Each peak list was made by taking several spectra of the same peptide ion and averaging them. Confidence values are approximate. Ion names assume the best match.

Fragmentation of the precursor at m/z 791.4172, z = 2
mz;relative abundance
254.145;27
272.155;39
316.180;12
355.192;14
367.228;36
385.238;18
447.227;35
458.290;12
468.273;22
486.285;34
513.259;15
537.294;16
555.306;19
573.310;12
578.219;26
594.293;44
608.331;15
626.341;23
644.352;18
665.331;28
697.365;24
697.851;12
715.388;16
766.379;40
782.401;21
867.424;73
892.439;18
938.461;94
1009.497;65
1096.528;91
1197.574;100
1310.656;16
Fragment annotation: y3 (447.227), y4 (594.293), y5 (665.331), y6 (766.379), y7 (867.424), y8 (938.461), y9 (1009.497), y10 (1096.528), y11 (1197.574), y12 (1310.656), b3 (272.155), b4 (385.238), b5 (486.285), b6 (573.310), b7 (644.352), b8 (715.388), b3-H2O (254.145), b4-H2O (367.228), b5-H2O (468.273), b6-H2O (555.306), b7-H2O (626.341), a5 (458.290), p-H2O++ (782.401), internal TIT (316.180)
Peptide matches:
- GITITSAATTAFWNK	99%
Monoisotopic mass: 1580.8199 Da | Explained intensity: 86% | Backbone bonds with an ion: 10 of 14 | Order not fixed by the main ion series: G1-T3, W13-K15

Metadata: The sample derives from Zea mays. The peptide ions were fragmented by CID.